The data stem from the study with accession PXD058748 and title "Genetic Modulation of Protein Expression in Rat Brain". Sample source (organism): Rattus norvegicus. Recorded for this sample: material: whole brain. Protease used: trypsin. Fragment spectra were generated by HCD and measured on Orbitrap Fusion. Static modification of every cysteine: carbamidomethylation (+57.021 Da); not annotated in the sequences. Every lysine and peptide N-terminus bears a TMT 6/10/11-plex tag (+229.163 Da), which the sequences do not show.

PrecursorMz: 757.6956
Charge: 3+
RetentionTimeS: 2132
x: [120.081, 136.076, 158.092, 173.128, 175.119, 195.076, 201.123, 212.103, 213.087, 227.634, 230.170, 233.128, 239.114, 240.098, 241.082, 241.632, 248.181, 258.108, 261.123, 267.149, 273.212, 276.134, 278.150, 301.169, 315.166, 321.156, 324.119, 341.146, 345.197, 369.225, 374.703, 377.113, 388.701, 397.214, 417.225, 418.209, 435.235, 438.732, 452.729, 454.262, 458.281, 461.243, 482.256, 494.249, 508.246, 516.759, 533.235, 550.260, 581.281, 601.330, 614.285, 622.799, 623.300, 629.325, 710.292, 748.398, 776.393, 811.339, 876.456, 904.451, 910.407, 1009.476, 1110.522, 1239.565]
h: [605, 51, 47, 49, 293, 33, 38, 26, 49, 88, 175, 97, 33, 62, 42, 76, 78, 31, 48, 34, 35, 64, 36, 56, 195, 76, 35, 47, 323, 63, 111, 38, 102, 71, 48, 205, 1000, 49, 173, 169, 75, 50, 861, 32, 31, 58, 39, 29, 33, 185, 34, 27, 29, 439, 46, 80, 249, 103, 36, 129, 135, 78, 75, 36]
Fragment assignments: 120.08 is imm. F, 136.08 is imm. Y, 158.09 is y1-NH3, 173.13 is TV-CO internal, 175.12 is y1, 201.12 is TV internal, 213.09 is DP internal, 230.17 is tag ion, 233.13 is PY-CO internal, 240.10 is QE-H2O internal, 241.63 is b2^2, 258.11 is QE internal, 261.12 is PY internal, 276.13 is FQ internal, 315.17 is b3^2, 321.16 is y2-NH3, 345.20 is b1, 377.11 is TCD internal, 388.70 is b4^2, 417.23 is y3-H2O, 418.21 is y3-NH3, 435.24 is y3, 452.73 is b5^2, 454.26 is a2, 482.26 is b2, 508.25 is b6-NH3^2, 516.76 is b6^2, 533.24 is y4-NH3, 550.26 is y4, 581.28 is b7^2, 601.33 is a3, 622.80 is b8-H2O^2, 623.30 is b8-H2O^2 iso1, 629.33 is b3, 710.29 is y5, 748.40 is a4, 776.39 is b4, 811.34 is y6, 876.46 is a5, 904.45 is b5, 910.41 is y7, 1009.48 is y8, 1110.52 is y9, 1239.57 is y10
Proposed peptide: DHFFQQETVVTCDPYR (confidence 99%)
Modifications: only the fixed ones
Calculated mass: 2270.0629 Da
Error: +0.9 ppm
Share of listed intensity explained: 87%
Residues the ladder does not order: P14-Y15